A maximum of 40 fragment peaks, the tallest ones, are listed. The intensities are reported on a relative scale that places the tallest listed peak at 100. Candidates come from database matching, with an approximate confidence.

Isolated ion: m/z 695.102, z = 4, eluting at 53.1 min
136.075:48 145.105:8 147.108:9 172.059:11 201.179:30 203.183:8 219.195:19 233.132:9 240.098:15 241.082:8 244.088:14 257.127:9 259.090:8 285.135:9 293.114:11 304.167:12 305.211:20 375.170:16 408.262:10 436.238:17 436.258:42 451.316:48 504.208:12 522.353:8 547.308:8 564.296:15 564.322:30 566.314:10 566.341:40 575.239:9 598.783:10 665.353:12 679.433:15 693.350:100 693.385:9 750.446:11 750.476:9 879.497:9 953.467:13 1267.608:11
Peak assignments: 693.350: b3, 451.316: y1, 136.075: Y immonium, 436.258: b1, 566.341: y2, 564.322: b2, 305.211: tag ion, 679.433: y3, 953.467: b5, 665.353: a3, 504.208: EPYN internal, 1267.608: b8, 293.114: YE internal, 408.262: a1, 879.497: y5, 750.476: y4, 257.127: QQ internal
Top hit: [+304.2054]-MQEPYNEAVQQLYEALDK[+304.2054] (0.99)
Mods: an iTRAQ 8-plex tag on the N-terminus and an iTRAQ 8-plex tag on K18
Molecular formula: C109[13C]14H193N29[15N]2O39S
Calculated monoisotopic mass: 2776.4203 Da
Bonds covered: 10 of 17
Protein match: GST C-terminal domain-containing protein (Ahy_B04g070758, A0A444ZJ26)
Residues: 199-216
Observed mass: 2776.379 Da
Residues the ladder does not order: P4-Y5, N6-A8, V9-Y13

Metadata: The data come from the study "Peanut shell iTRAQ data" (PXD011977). Organism: Arachis hypogaea. Experimental condition: run type: fraction series; material: shell; extract: high-pH reversed-phase peptide fraction; itraq channels: mixed treatment conditions. The sample was digested using trypsin. The experiment used TripleTOF 5600 as its mass spectrometer.